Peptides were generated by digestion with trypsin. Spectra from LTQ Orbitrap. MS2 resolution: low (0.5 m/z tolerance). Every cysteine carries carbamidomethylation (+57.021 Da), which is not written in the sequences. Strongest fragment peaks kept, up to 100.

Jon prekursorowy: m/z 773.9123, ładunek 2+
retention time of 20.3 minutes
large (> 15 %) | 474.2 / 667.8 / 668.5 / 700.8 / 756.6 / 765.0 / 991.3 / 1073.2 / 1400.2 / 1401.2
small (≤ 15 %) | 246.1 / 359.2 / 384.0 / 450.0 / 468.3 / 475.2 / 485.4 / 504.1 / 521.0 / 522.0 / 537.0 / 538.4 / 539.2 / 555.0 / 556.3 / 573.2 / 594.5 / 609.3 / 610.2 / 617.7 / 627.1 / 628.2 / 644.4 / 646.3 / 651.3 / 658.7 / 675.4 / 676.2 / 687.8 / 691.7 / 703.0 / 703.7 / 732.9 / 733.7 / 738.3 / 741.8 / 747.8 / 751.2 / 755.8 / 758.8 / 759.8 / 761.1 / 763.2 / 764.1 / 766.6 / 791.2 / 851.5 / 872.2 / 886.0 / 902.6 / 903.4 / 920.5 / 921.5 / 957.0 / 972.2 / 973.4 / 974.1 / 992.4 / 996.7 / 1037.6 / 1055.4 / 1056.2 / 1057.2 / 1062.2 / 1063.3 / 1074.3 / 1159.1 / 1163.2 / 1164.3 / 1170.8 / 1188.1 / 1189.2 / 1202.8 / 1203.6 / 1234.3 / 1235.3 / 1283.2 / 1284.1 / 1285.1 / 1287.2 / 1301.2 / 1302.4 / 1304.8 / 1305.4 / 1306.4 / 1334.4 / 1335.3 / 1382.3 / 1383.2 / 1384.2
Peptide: QIAATAAEM[Oxidation]AVDLVK 99%
Modifications: oxidation on M9 | Theoretical neutral mass: 1545.8072 Da | Precursor error: +1.8 ppm | Explained intensity: 56% | Cleavages seen: 11 of 14 | Measured neutral mass: 1545.810 Da | Order not fixed by the main ion series: Q1-I2, M9-A10, L13-V14
Peak identities: y4 (474.2); y4 iso1 (475.2); b6-NH3 (539.2); y5 (573.2); b7-NH3 (610.2); y14-H2O(2+) (700.8); prec-H2O(2+) (765.0); y7 (791.2); y8 (920.5); y8 iso1 (921.5); b10 (974.1); y9 (991.3); y9 iso1 (992.4); b11-H2O (1055.4); b11-NH3 (1056.2); b11-NH3 iso1 (1057.2); y10 (1062.2); y10 iso1 (1063.3); b11 (1073.2); b11 iso1 (1074.3); y11 (1163.2); y11 iso1 (1164.3); b12 (1188.1); b12 iso1 (1189.2); y12 (1234.3); y12 iso1 (1235.3); y13 (1305.4); y13 iso1 (1306.4); b14-H2O (1382.3); b14 (1400.2); b14 iso1 (1401.2)